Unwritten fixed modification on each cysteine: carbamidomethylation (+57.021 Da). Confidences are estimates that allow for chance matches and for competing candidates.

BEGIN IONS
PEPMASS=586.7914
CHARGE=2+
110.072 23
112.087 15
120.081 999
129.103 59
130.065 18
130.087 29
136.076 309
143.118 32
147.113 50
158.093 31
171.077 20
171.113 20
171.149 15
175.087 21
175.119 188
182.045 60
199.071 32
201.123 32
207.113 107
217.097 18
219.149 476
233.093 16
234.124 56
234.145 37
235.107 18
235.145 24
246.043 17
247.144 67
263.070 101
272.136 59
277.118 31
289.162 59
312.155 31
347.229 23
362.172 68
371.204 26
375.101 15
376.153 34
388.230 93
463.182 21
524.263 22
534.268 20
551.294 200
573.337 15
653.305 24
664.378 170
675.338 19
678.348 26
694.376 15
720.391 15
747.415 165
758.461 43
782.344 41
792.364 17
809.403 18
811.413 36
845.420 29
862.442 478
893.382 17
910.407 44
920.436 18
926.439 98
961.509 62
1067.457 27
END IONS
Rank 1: FVDM[+15.9949]LYVNR
Estimated probability: 0.99
Mods: oxidation on M4
Theoretical neutral mass: 1171.5696 Da
Precursor error: -1.1 ppm
Share of listed intensity explained: 76%
Backbone bonds with an ion: 7 of 8
Order not shown by the fragments: F1-V2
Fragment matches:
m/z 112.087: imm(R-NH3)
m/z 120.081: imm(F)
m/z 136.076: imm(Y)
m/z 158.093: y1-NH3
m/z 175.119: y1
m/z 219.149: a2
m/z 247.144: b2
m/z 263.070: int DM[+15.9949]
m/z 272.136: y2-NH3
m/z 289.162: y2
m/z 362.172: b3
m/z 371.204: y3-NH3
m/z 376.153: int DM[+15.9949]L
m/z 388.230: y3
m/z 534.268: y4-NH3
m/z 551.294: y4
m/z 664.378: y5
m/z 747.415: y6-CH4SO
m/z 811.413: y6
m/z 862.442: y7-CH4SO
m/z 926.439: y7
m/z 961.509: y8-CH4SO

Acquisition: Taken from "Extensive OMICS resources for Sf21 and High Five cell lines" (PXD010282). Organisms in this study: Spodoptera frugiperda and Trichoplusia ni. The protease used was trypsin. Multiply charged fragments may be listed at their singly charged m/z, since the data were charge-deconvoluted.